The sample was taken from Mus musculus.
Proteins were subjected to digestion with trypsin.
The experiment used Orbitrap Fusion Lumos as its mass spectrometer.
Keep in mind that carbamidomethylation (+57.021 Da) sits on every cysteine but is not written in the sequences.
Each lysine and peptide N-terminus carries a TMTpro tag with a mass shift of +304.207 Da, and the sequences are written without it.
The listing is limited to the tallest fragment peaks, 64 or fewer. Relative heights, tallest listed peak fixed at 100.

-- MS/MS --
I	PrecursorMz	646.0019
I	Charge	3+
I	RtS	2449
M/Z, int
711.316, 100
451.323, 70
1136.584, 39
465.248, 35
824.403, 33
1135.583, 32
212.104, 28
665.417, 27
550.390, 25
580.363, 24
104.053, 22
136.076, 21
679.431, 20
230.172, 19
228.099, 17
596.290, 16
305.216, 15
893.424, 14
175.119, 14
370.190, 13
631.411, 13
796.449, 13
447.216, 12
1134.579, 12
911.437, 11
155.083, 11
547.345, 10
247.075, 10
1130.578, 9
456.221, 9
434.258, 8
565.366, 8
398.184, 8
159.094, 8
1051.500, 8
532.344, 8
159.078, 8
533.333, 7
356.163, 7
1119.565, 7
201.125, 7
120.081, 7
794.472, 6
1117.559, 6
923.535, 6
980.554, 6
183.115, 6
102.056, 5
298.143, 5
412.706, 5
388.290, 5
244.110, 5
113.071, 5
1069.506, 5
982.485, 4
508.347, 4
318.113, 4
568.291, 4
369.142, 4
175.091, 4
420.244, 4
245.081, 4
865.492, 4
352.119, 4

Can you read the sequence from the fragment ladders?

The uncharged mass of the precursor at m/z 646.0019 (3+) is 1934.984 Da.

y ladder from the C-terminus, baseline water + proton = 19.018:
y1 451.323: +432.305 = K(+304.21)
y2 550.390: +99.067 = V
y3 665.417: +115.027 = D
From the last y ion to the intact peptide (MH+): 1270.57 = an unassigned stretch

For the b series, read from the N-terminus and start from a proton (1.007):
b1 465.248: +464.241 = C(+57.02) with the terminal +304.21
b2 596.290: +131.042 = M
b3 711.316: +115.026 = D
b4 824.403: +113.087 = L/I
b5 911.437: +87.034 = S
b6 982.485: +71.048 = A
b7 1069.506: +87.021 = S

Between the cleavages of b 1069.506 and y 665.417, by the precursor mass: 202.08 = possibly A + M, or D + S, or T + T (order not shown)

Sequence with mass gaps: CMDLSAS[202.08 Da]DVK. Each L may be isoleucine.

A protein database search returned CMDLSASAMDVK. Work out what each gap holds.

AM weighs 202.078, for the gap of 202.08.
Peptide mass: 1934.976 Da (calculated).

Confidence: 0.99
Fragment annotation:
104.053  imm(M)
159.078  int. SA
183.115  int. LS-18
201.125  int. LS
247.075  int. MD
305.216  tag ion
318.113  int. AMD
434.258  y5^2+
451.323  y1
465.248  b1
550.390  y2
568.291  a2
596.290  b2
665.417  y3
711.316  b3
824.403  b4
893.424  b5-18
911.437  b5
982.485  b6
1051.500  b7-18
1069.506  b7